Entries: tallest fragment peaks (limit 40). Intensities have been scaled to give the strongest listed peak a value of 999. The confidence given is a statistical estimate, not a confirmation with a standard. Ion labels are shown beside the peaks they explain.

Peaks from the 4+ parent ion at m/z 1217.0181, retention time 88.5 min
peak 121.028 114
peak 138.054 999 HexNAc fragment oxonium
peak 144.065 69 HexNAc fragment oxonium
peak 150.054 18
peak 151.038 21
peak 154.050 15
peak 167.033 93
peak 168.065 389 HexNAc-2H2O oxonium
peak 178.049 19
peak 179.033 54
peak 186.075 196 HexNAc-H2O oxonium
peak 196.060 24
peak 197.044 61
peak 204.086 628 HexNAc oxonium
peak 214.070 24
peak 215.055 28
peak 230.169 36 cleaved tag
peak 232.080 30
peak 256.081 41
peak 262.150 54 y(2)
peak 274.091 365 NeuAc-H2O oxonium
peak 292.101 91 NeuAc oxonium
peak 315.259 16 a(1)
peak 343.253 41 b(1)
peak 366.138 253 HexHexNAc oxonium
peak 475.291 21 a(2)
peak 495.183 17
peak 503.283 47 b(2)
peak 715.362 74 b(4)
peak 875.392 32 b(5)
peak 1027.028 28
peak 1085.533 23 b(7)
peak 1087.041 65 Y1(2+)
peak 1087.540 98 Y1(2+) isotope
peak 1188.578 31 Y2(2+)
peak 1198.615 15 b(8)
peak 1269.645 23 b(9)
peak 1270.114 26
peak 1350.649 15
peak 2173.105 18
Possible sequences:
  (tmt)-LC(cam)PDC(cam)PLLAPLN(HexNAc5Hex8NeuAc2)DSR via the M+1 peak: 0.90
PTMs: a TMT 6/10/11-plex tag on the N-terminus, carbamidomethylation on C2, carbamidomethylation on C5 and an N-glycan of composition HexNAc5Hex8NeuAc2 on N12; Chemical formula: C191[13C]4H320N29[15N]O107S2; Calculated monoisotopic mass: 4863.0067 Da; Matched intensity: 85%; Bonds covered: 8 of 14; From protein: Alpha-2-HS-glycoprotein (AHSG, P12763); Neutral mass: 4864.043 Da (M+1 peak); Stretches of unproven order: P3-D4, P6-L7, P10-D13, S14-R15

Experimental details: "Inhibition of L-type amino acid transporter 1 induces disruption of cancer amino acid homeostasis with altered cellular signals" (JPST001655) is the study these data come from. Source species: Homo sapiens. Protease for the digest: trypsin. Instrument of acquisition: Q Exactive.